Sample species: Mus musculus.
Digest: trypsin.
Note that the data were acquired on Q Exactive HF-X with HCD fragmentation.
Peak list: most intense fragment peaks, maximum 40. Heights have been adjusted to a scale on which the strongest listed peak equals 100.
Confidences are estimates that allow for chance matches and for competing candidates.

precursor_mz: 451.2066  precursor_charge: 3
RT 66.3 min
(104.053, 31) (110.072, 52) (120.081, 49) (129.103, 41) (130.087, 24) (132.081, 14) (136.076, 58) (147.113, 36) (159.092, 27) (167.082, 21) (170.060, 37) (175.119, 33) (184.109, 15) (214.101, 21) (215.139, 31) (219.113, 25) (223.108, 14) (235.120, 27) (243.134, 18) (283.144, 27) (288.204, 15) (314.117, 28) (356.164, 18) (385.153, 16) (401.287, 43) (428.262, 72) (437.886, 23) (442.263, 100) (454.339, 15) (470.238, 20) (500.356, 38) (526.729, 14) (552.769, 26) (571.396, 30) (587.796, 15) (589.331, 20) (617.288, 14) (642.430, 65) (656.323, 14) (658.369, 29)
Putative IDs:
1) WIC[Carbamidomethyl]HC[Carbamidomethyl]FMAVK, possible, 60%
Matched peaks:
110.072	imm. H
120.081	imm. F
129.103	y1-18
147.113	y1
104.053	imm. M
159.092	imm. W
130.087	y1-17
526.729	y8(2+)
Another precursor seems to contribute: QMAAVLLR (2+), giving y1 175.119, y2 288.204, y3 401.287, y4 500.356, y5 571.396, y6 642.430